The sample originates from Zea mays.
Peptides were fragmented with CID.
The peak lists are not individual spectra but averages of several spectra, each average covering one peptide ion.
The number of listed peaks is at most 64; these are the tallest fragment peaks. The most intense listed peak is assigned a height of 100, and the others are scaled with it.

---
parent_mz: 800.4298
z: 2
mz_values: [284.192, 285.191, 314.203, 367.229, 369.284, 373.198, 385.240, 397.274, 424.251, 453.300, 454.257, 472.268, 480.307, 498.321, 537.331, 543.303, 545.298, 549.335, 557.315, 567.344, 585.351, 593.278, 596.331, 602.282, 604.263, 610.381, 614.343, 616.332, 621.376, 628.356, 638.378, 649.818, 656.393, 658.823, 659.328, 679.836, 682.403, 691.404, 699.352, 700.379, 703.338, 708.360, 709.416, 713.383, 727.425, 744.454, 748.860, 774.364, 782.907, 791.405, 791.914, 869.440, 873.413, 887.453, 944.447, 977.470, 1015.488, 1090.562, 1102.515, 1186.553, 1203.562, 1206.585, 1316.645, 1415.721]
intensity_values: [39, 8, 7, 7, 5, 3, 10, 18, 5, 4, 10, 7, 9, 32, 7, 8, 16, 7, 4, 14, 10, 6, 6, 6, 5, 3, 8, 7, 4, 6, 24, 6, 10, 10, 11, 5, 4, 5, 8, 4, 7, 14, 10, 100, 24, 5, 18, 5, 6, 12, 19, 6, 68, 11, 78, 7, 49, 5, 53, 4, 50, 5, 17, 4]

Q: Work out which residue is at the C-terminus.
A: Arginine (R)

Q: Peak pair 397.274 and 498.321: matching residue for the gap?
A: Delta = 101.047; match: threonine (T) (residue mass 101.048).

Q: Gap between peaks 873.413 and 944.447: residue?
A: It works out to 71.034, which fits alanine (A) (residue mass 71.037).

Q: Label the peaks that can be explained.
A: 545.30 (y5) | 616.33 (y6 +A) | 713.38 (y7 +P) | 873.41 (y8 +C[+57.0215]) | 944.45 (y9 +A) | 1015.49 (y10 +A) | 1102.52 (y11 +S) | 1203.56 (y12 +T) | 602.28 (y12^2) | 1316.65 (y13 +L) | 658.82 (y13^2) | 1415.72 (y14 +V) | 708.36 (y14^2) | 284.19 (b3 +AIV) | 397.27 (b4 +L) | 498.32 (b5 +T) | 585.35 (b6 +S) | 656.39 (b7 +A) | 727.43 (b8 +A) | 887.45 (b9 +C[+57.0215]) | 593.28 (y12-H2O^2) | 649.82 (y13-H2O^2) | 699.35 (y14-H2O^2) | 480.31 (b5-H2O) | 567.34 (b6-H2O) | 638.38 (b7-H2O) | 709.42 (b8-H2O) | 869.44 (b9-H2O) | 369.28 (a4) | 791.41 (prec-H2O^2) | 791.91 (prec-NH3^2) | 314.20 (internal-VLT) | 373.20 (internal-LTSA) | 285.19 (b3 iso1) | 659.33 (y13^2 iso1)

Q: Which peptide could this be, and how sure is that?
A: AIVLTSAAC[+57.0215]PAGELAR 0.99

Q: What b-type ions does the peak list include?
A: b3, b4, b5, b6, b7, b8 and b9.